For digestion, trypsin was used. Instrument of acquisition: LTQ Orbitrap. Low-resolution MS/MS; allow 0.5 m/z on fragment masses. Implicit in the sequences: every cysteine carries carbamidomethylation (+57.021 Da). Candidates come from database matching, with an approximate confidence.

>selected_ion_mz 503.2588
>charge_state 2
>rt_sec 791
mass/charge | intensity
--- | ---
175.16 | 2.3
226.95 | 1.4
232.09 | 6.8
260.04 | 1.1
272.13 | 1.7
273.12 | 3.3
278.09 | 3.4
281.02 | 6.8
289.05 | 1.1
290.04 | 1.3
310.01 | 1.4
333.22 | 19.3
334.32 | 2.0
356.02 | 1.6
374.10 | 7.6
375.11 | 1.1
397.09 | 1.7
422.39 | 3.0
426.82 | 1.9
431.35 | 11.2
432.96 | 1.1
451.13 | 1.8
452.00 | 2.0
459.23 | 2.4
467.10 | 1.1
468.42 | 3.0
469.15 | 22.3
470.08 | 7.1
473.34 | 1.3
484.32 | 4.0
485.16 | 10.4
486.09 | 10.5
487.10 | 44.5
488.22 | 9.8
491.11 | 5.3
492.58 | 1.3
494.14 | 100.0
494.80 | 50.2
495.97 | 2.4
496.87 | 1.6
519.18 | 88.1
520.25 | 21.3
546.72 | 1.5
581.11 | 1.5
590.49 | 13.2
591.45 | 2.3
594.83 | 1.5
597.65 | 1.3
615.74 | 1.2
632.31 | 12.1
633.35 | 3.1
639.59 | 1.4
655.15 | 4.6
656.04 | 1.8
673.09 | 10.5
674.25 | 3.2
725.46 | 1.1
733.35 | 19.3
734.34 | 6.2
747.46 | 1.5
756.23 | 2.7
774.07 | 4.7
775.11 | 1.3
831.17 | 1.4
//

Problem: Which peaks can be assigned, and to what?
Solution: 494.14 -> parent-H2O++, 519.18 -> y4+, 487.10 -> b5+, 469.15 -> b5-H2O+, 520.25 -> y4+ M+1, 333.22 -> y3+, 733.35 -> y6+, 632.31 -> y5+, 431.35 -> y7++, 488.22 -> b5+ M+1, 374.10 -> b4+, 232.09 -> y2+, 734.34 -> y6+ M+1, 273.12 -> b3+, 633.35 -> y5+ M+1, 756.23 -> b7-H2O+, 459.23 -> a5+, 175.16 -> y1+, 375.11 -> b4+ M+1

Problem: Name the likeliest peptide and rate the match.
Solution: SGQTLWTGR (0.99)

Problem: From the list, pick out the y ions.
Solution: y1, y2, y3, y4, y5, y6 and y7.

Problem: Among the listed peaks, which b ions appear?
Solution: b3, b4 and b5.

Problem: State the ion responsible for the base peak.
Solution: Assignment for m/z 494.14: parent-H2O++, i.e. the whole peptide after loss of water.

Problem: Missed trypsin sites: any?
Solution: No missed sites.